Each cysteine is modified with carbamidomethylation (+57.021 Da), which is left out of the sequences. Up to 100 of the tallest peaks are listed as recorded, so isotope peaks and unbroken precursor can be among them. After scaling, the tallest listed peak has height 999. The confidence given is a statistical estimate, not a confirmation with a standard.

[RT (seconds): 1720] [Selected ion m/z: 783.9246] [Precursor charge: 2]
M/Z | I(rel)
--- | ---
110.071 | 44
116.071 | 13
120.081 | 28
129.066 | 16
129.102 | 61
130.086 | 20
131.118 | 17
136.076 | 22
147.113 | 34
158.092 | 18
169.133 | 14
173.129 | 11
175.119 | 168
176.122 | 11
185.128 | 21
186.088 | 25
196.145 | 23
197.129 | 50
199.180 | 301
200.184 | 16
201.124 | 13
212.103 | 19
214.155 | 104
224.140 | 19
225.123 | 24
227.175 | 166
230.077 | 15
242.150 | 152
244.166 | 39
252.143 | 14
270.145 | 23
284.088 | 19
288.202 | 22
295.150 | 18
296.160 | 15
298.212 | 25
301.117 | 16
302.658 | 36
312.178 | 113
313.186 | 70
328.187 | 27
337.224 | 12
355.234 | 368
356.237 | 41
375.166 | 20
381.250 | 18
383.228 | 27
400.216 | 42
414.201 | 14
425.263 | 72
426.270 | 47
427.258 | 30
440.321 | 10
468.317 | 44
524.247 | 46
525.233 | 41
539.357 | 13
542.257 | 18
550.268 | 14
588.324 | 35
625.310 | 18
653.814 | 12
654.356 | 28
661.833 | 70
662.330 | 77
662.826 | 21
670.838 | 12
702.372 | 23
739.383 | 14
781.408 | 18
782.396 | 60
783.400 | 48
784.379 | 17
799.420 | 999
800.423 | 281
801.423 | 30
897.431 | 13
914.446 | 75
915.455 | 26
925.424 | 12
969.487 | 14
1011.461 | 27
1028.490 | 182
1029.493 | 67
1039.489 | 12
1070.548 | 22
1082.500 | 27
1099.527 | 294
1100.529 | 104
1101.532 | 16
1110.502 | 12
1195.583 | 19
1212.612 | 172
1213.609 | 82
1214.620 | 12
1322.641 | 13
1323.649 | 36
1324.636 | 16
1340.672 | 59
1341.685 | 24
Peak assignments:
  175.119 y1
  312.178 y2
  425.263 y3
  588.324 y4
  702.372 y5
  799.420 y6
  400.216 y6²⁺
  914.446 y7
  1028.490 y8
  1099.527 y9
  550.268 y9²⁺
  1212.612 y10
  1340.672 y11
  670.838 y11²⁺
  227.175 b2
  355.234 b3
  468.317 b4
  539.357 b5
  158.092 y1-NH3
  295.150 y2-NH3
  1011.461 y8-NH3
  1082.500 y9-NH3
  1195.583 y10-NH3
  1323.649 y11-NH3
  661.833 y11-H2O²⁺
  662.330 y11-NH3²⁺
  337.224 b3-H2O
  199.180 a2
  440.321 a4
  185.128 LA internal
  186.088 AN internal
  212.103 PN internal
  214.155 IQ-CO internal
  230.077 ND internal
  242.150 IQ internal
  301.117 AND internal
  313.186 QLA internal
  375.166 PNY internal
  414.201 LAND internal
  426.270 IQLA internal
  625.310 PNYLH internal
  110.071 imm. H
  136.076 imm. Y
  176.122 y1 iso1
  200.184 a2 iso1
  356.237 b3 iso1
  662.826 y11-NH3²⁺ iso1
  800.423 y6 iso1
  801.423 y6 iso2
  915.455 y7 iso1
  1029.493 y8 iso1
  1100.529 y9 iso1
  1101.532 y9 iso2
  1213.609 y10 iso1
  1214.620 y10 iso2
  1341.685 y11 iso1
Call: LIQLANDPNYLHR
Estimated probability: 99%
Also possible: none
Calculated mass: 1565.8314 Da
Error: +2.1 ppm
Intensity explained: 82%
Bonds covered: 11 of 12
Source protein: Serine:threonine protein phosphatase 2A 65 kDa (A0A068Y1G7)
Protein positions: 489-501

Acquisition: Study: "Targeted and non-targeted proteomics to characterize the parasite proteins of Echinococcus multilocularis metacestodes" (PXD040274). The sample analysed here came from Echinococcus multilocularis. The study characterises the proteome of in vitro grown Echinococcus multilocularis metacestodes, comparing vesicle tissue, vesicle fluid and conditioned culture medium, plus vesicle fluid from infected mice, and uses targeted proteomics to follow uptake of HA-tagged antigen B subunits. Protein digestion was performed with trypsin. Fragmentation = HCD.